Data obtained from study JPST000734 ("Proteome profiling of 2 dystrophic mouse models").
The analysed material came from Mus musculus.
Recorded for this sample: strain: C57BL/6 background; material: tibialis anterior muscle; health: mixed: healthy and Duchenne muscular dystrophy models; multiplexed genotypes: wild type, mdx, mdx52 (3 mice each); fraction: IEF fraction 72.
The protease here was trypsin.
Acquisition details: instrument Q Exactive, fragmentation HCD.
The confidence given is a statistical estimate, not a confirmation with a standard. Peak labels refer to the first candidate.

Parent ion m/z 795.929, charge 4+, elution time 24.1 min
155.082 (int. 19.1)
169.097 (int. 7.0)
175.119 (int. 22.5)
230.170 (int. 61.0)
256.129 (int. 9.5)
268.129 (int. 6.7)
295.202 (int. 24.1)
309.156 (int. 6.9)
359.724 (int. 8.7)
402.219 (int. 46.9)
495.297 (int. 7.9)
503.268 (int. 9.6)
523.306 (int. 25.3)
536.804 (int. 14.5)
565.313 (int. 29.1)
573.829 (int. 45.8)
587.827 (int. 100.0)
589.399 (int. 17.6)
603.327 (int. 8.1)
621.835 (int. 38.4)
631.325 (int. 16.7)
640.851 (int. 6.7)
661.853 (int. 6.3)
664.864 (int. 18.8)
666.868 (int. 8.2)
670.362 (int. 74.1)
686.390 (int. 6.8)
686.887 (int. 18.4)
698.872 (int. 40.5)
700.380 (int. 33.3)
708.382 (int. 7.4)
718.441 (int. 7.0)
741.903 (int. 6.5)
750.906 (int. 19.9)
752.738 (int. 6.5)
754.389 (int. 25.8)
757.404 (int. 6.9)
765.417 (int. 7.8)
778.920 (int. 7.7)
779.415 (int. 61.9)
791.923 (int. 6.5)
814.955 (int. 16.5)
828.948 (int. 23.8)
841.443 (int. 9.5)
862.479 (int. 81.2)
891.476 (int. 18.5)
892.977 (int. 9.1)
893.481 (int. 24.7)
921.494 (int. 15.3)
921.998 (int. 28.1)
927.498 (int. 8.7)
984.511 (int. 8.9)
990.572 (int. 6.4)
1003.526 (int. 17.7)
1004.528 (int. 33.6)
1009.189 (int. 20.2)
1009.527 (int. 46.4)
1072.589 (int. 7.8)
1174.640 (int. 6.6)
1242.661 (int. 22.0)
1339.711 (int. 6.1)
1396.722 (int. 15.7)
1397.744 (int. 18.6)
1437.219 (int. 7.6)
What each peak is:
175.119	y1+ +R
589.399	y3+ +GK[TMT6plex]
295.202	y3++
718.441	y4+ +E
359.724	y4++
1072.589	y8+
536.804	y8++
565.313	y9++ +G
1242.661	y10+ +P[Oxidation]
621.835	y10++
1339.711	y11+ +P
670.362	y11++
698.872	y12++ +G
891.476	y16++
893.481	y24+++
402.219	b2+ +[TMT6plex]-GD
503.268	b3+ +T
631.325	b5+ +GA
523.306	b7++ +K[TMT6plex]G
1174.640	b8+ +E
587.827	b8++
664.864	b10++ +PG
700.380	b11++ +A
750.906	b12++ +T
779.415	b13++ +G
828.948	b14++ +V
892.977	b15++ +Q
921.494	b16++ +G
661.853	y11-NH3++
754.389	y13-NH3++
741.903	b12-H2O++
603.327	a5+
155.082	int. PG
169.097	int. PA
268.129	int. GPP[Oxidation]
230.170	intact tag
921.998	b16++ iso1
Rank 1: [TMT6plex]-GDTGAK[TMT6plex]GEPGATGVQGPP[Oxidation]GPAGEEGK[TMT6plex]R [0.90]
Modifications: a TMT 6/10/11-plex tag on the N-terminus, a TMT 6/10/11-plex tag on K6, oxidation on P18 and a TMT 6/10/11-plex tag on K26; Chemical formula: C126[13C]12H225N36[15N]3O46; Calculated mass: 3179.6780 Da; Matched intensity: 67%; Cleavages seen: 18 of 26; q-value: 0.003; Protein match: Collagen alpha-1(I) chain (Col1a1, P11087); Taxon: Mus musculus; Order not fixed by the main ion series: G1-D2, G4-A5, K6-G7, P9-G10, P20-E23, G25-K26